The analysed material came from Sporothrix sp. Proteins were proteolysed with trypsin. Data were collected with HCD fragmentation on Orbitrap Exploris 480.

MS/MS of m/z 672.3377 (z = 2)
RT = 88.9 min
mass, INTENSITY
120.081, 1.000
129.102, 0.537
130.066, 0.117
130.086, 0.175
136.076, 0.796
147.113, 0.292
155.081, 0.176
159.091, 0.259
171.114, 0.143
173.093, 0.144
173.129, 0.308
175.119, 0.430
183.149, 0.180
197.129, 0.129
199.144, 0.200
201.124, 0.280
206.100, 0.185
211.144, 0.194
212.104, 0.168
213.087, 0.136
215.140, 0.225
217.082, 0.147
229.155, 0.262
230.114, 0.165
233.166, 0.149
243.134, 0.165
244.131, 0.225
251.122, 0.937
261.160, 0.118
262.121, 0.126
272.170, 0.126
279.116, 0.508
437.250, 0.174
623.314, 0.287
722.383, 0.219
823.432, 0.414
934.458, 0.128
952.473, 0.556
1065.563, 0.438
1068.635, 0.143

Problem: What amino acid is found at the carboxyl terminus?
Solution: R (arginine).

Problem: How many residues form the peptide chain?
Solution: 11 amino acid residues.

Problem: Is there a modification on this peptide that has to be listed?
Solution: No.

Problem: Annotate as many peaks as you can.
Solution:
* 175.119 = y1+ +R
* 437.250 = y3+ +YV
* 623.314 = y5+ +AD
* 722.383 = y6+ +V
* 823.432 = y7+ +T
* 952.473 = y8+ +E
* 1065.563 = y9+ +I
* 279.116 = b2+ +MF
* 934.458 = y8-H2O+
* 251.122 = a2+
* 171.114 = int(VA)
* 173.129 = int(TV-CO)
* 201.124 = int(TV)
* 215.140 = int(IE-CO)
* 233.166 = int(FI-CO)
* 243.134 = int(IE)
* 261.160 = int(FI)
* 120.081 = Imm-F
* 136.076 = Imm-Y

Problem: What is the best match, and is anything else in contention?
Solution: MFIETVADYVR
Match probability: 0.99
Alternative assignments: none